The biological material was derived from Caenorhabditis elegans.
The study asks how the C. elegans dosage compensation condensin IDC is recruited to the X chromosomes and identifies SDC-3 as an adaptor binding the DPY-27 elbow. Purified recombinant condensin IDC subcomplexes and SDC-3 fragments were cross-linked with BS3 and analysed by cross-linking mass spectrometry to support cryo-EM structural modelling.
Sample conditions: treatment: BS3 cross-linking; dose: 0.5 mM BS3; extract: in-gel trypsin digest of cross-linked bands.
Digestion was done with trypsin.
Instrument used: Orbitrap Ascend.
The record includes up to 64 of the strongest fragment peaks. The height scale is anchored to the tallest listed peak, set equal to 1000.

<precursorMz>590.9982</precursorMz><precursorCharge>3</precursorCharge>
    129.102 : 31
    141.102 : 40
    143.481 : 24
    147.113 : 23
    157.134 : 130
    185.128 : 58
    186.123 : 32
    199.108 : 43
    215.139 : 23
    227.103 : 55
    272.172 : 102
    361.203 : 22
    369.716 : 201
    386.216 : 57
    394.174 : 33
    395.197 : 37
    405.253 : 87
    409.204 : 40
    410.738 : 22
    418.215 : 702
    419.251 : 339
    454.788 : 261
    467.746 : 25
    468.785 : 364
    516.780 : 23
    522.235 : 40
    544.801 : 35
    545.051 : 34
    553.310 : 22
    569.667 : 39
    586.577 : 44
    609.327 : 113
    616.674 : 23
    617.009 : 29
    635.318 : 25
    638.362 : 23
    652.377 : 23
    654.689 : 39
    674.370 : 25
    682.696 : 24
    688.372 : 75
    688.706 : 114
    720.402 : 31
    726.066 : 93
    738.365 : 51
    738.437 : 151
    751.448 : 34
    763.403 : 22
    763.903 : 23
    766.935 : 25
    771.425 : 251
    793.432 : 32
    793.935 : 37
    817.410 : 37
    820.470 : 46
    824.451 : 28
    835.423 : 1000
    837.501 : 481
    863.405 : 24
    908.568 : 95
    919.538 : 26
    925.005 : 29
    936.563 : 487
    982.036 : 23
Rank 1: K[+57.0215]IRPADVVPETIM[+15.9949]TK
Estimated probability: 60%
Alternatives: [+57.0215]-KIRPADVVPETIM[+15.9949]TK (30%)
From protein: Condensin complex subunit dpy-26 (dpy-26, G5EGE9)
Taxon: Caenorhabditis elegans
Neutral mass: 1769.973 Da
Marked peaks (first sequence): {"y1-H2O+": 129.102, "b2-H2O++": 141.102, "y1+": 147.113, "PE-CO internal": 199.108, "TI internal": 215.139, "PE internal": 227.103, "b6-NH3++": 361.203, "b6++": 369.716, "y7-CH4SO++": 386.216, "y3+": 395.197, "b7-NH3++": 410.738, "y7++": 418.215, "b7++": 419.251, "y8++": 467.746, "b8++": 468.785, "prec-CH4SO+++": 569.667, "y5+": 609.327, "y6-CH4SO+": 674.370, "y6+": 738.365, "y7-CH4SO+": 771.425, "y14++": 793.432, "y14++ isotope": 793.935, "y7-H2O+": 817.410, "b7-NH3+": 820.470, "y7+": 835.423, "b7+": 837.501, "a8+": 908.568, "b8-NH3+": 919.538, "b8+": 936.563}